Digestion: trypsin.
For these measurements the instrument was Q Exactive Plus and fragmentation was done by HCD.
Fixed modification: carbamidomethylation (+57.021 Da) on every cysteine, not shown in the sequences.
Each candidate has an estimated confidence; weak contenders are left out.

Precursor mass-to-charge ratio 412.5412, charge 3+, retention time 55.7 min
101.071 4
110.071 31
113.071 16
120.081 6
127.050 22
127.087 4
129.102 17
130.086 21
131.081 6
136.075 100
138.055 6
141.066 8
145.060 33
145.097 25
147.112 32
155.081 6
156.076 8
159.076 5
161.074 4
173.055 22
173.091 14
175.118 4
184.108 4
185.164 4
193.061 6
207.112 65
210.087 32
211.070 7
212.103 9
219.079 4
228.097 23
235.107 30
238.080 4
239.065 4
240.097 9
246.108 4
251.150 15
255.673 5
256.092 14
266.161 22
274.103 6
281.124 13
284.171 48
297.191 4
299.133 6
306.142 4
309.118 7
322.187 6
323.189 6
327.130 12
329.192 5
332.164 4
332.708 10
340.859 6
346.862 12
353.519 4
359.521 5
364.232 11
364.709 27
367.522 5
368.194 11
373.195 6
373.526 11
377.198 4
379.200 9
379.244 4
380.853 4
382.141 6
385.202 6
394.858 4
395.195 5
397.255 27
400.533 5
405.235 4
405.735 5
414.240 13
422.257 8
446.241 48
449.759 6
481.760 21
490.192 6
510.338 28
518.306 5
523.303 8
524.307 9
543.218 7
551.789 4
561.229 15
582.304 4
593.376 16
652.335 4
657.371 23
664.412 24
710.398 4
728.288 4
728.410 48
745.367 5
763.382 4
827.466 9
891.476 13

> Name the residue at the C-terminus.
Lysine, K.

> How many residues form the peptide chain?
11 residues.

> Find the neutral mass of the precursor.
1234.602 Da, the result of (m/z minus 1.00728) times 3.

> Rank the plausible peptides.
  DGTAYAM[Oxidation]LLHK | 0.99

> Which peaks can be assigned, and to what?
147.11 (y1), 284.17 (y2), 397.26 (y3), 510.34 (y4), 255.67 (y4++), 657.37 (y5), 329.19 (y5++), 728.41 (y6), 364.71 (y6++), 891.48 (y7), 446.24 (y7++), 481.76 (y8++), 173.06 (b2), 274.10 (b3), 129.10 (y1-H2O), 130.09 (y1-NH3), 266.16 (y2-H2O), 379.24 (y3-H2O), 593.38 (y5-CH4SO), 297.19 (y5-CH4SO++), 664.41 (y6-CH4SO), 332.71 (y6-CH4SO++), 414.24 (y7-CH4SO++), 449.76 (y8-CH4SO++), 551.79 (y10-H2O++), 256.09 (b3-H2O), 327.13 (b4-H2O), 490.19 (b5-H2O), 561.23 (b6-H2O), 145.06 (a2), 246.11 (a3), 131.08 (internal-GT-CO), 141.07 (internal-GT-H2O), 145.10 (internal-TA-CO), 155.08 (internal-TA-H2O), 159.08 (internal-GT), 173.09 (internal-TA), 207.11 (internal-AY-CO), 219.08 (internal-AM[Oxidation]), 235.11 (internal-AY), 251.15 (internal-LH), 306.14 (internal-AYA), 332.16 (internal-AM[Oxidation]L), 364.23 (internal-LLH), 382.14 (internal-YAM[Oxidation]), 110.07 (imm. H), 136.08 (imm. Y)

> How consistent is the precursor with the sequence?
Using the theoretical m/z of 412.5411, one obtains an error of +0.1 ppm.

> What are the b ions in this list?
b2 and b3.